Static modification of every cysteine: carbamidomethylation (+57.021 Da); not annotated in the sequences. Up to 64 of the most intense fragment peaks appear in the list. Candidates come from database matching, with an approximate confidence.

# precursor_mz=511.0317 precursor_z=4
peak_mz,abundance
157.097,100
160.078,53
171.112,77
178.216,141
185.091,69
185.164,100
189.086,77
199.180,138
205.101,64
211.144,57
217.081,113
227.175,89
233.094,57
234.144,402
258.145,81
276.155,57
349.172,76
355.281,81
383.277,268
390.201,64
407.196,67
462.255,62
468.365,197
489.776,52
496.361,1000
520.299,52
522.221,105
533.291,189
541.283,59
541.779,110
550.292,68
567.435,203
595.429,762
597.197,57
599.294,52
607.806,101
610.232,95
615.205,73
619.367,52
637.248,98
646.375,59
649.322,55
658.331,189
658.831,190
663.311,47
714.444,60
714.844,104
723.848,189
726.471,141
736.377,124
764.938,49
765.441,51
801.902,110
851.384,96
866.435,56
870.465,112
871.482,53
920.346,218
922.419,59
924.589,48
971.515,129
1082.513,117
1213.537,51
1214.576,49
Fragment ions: y2 +SK at 234.144, y3 +D at 349.172, y4 +L at 462.255, y5 +A at 533.291, y6 +L at 646.375, y8 +SH at 870.465, y9 +T at 971.515, y10++ +Q at 550.292, y11++ +D at 607.806, y12++ +T at 658.331, y13++ +M at 723.848, b3 +RLL at 383.277, b4 +L at 496.361, b5 +V at 595.429, b6 +M at 726.471, y5-H2O++ at 258.145, y10-H2O++ at 541.283, y10-NH3++ at 541.779, y11-NH3++ at 599.294, y12-H2O++ at 649.322, y13-H2O++ at 714.844, a3 at 355.281, a4 at 468.365, a5 at 567.435, internal TS at 189.086, internal LL-CO at 199.180, internal MT-CO at 205.101, internal TD at 217.081, internal LL at 227.175, internal MT at 233.094, y12++ iso1 at 658.831
Sequence: RLLLVMTDQTSHLALDSK (prob. 0.99)
Modifications: none; Chemical formula: C88H153N25O28S; Error: -3.0 ppm; Intensity explained: 68%; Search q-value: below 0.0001; Residues the ladder does not order: R1-L3, S11-H12, S17-K18

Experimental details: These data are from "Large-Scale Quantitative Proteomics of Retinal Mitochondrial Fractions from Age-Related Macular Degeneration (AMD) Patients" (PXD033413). The origin of the sample is Homo sapiens. The enzyme used for digestion was trypsin. Instrument for these spectra: Orbitrap Fusion Lumos.